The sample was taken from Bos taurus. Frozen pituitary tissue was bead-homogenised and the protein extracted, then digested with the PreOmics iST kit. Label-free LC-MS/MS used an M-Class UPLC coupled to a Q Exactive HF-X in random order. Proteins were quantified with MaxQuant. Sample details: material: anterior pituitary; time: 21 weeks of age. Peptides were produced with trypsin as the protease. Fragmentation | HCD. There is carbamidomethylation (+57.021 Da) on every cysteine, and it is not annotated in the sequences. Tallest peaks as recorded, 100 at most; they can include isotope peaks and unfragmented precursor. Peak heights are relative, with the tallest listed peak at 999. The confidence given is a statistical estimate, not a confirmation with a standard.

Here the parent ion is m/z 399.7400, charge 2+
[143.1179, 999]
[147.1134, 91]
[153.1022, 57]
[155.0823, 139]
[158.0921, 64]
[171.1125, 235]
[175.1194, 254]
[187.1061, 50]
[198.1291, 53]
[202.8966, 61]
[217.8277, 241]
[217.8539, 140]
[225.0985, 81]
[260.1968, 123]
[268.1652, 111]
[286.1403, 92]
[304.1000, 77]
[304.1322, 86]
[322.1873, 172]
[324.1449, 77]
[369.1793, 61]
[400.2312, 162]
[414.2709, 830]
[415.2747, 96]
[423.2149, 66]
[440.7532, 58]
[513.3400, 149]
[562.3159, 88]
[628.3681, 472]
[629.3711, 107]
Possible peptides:
1. AVDVPGLK: 99%
Modifications: none
Elemental formula: C36H63N9O11
Calculated monoisotopic mass: 797.4647 Da
Error: +0.9 ppm
Matched intensity: 67%
Backbone bonds with an ion: 5 of 7
Source protein: Tenascin (TNC, F1MRZ6)
Location: 1128-1135
Neutral mass: 797.465 Da
Order not fixed by the main ion series: A1-V2, P5-G6
Interpreted peaks: y1 147.1134, y2 260.1968, y4 414.2709, y5 513.3400, y6 628.3681, b2 171.1125, b3 286.1403, b2-H2O 153.1022, a2 143.1179, internal-PG 155.0823, internal-PGL 268.1652, internal-DVPG 369.1793, y4 isotope 415.2747, y6 isotope 629.3711